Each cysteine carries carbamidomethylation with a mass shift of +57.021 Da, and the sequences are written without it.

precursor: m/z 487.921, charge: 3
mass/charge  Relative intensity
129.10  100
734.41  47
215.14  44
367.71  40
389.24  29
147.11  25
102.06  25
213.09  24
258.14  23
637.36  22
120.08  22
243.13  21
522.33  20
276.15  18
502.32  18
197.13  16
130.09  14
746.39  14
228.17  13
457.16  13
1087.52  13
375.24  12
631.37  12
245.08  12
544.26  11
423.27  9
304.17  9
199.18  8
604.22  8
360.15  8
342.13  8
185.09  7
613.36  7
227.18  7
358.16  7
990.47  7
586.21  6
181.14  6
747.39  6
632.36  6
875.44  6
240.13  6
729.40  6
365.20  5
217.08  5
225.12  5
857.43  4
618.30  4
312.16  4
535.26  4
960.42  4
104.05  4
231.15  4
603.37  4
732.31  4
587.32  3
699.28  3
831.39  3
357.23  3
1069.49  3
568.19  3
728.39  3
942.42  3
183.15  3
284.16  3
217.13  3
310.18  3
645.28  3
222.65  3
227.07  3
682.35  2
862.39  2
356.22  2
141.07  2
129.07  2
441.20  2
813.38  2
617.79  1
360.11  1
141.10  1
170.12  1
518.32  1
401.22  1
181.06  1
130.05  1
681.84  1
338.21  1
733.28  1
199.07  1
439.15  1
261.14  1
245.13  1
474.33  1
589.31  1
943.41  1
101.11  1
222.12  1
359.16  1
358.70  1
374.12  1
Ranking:
#1 VKFPDEDEILEK (0.99)
Elemental formula: C66H104N14O23
Monoisotopic mass: 1460.7399 Da
Organism: Homo sapiens
Neutral mass: 1460.741 Da
Identified fragments: 101.11 = imm(K), 102.06 = imm(E), 120.08 = imm(F), 129.10 = y1-H2O, 130.09 = y1-NH3, 147.11 = y1, 228.17 = b2, 258.14 = y2-H2O, 276.15 = y2, 338.21 = int EIL-H2O, 342.13 = int PDE, 356.22 = int EIL, 357.23 = b3-H2O, 358.16 = int DEI, 360.15 = int FPD, 374.12 = int EDE, 375.24 = b3, 389.24 = y3, 457.16 = int PDED, 502.32 = y4, 535.26 = y9-H2O++, 544.26 = y9++, 587.32 = b5, 613.36 = y5-H2O, 617.79 = y10++, 631.37 = y5, 681.84 = y11++, 699.28 = int PDEDEI, 728.39 = y6-H2O, 746.39 = y6, 813.38 = b7-H2O, 831.39 = b7, 857.43 = y7-H2O, 875.44 = y7, 942.42 = b8-H2O, 943.41 = b8-NH3, 960.42 = b8, 990.47 = y8, 1087.52 = y9

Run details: The sample derives from Homo sapiens. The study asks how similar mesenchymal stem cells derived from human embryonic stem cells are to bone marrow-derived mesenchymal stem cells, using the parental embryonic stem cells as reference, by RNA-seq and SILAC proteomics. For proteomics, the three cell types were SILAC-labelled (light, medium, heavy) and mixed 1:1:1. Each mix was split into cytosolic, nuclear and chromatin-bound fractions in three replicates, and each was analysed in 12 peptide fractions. The peptide ions were fragmented by HCD.